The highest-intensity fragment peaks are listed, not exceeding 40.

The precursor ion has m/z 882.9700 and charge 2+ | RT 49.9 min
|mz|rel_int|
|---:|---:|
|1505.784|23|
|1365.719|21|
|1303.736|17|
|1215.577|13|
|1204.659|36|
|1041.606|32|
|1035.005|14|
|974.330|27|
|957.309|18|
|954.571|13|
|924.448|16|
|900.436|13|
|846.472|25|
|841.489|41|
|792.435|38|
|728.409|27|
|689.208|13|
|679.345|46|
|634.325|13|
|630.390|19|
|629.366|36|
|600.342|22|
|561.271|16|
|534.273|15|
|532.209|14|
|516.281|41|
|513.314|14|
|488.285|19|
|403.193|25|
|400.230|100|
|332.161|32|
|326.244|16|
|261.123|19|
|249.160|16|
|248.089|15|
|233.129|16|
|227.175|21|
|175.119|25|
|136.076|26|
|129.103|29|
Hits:
1. KMSDVYSILQSIPQR (confidence 99%)
Elemental formula: C77H129N21O24S; Calculated monoisotopic mass: 1763.9240 Da; Precursor error: +0.8 ppm; Intensity explained: 46%; Bond coverage: 11 of 14; Source protein: Exostosin-2 (EXT2, Q93063); Residues: 369-383; Precursor neutral mass: 1763.925 Da
Annotated peaks:
  400.230 y3
  841.489 y7
  1204.659 y10
  1041.606 y9
  728.409 y6
  136.076 Imm-Y
  175.119 y1
  1505.784 y13
  600.342 y5
  1365.719 b12
  227.175 int. IL
  1303.736 y11
  561.271 b5
  924.448 b8
  513.314 y4
  954.571 y8

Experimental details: The sample derives from Homo sapiens. MS/MS fragmentation: HCD.